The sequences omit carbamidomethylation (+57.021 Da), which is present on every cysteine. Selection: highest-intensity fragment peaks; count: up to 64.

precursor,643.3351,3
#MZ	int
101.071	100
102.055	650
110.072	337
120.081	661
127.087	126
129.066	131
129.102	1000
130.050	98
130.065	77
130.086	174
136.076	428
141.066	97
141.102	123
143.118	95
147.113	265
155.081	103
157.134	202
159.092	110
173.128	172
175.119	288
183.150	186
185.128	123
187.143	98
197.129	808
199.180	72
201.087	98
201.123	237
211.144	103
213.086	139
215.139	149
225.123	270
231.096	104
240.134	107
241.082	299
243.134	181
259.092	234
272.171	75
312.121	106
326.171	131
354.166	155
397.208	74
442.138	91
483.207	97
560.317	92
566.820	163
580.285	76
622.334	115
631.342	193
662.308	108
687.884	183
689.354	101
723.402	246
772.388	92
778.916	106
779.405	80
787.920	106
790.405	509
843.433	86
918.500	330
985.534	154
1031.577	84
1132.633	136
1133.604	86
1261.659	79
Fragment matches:
147.113  y1 +K
560.317  y4 +REQ
689.354  y5 +E
790.405  y6 +T
918.500  y7 +K
1031.577  y8 +L
1132.633  y9 +T
566.820  y9++
631.342  y10++ +E
687.884  y11++ +L
723.402  y12++ +A
787.920  y13++ +E
225.123  b2 +(pyro)-QL
354.166  b3 +E
483.207  b4 +E
129.102  y1-H2O
130.086  y1-NH3
772.388  y6-H2O
622.334  y10-H2O++
778.916  y13-H2O++
779.405  y13-NH3++
843.433  y14-H2O++
197.129  a2
326.171  a3
101.071  immonium Q
102.055  immonium E
Rank 1: (pyro)-QLEEALETLKTEREQK
Probability: 0.99
Not ruled out: -
Mods: cyclisation to pyroglutamate on the N-terminus
Chemical formula: C82H138N22O31
Precursor mass error: -3.3 ppm
From protein: Protein bicaudal D homolog 2 (BICD2, Q8TD16)
Protein positions: 239-254
Precursor neutral mass: 1926.983 Da
Order not shown by the fragments: Q1-L2, R13-Q15

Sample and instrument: The biological source of the sample is Homo sapiens. Sample conditions: material: peripheral blood mononuclear cells; treatment: untreated control; extract: cytoplasmic proteins; method: LC-MS/MS, Q Exactive. The digest was prepared with trypsin. Fragmentation was carried out by HCD.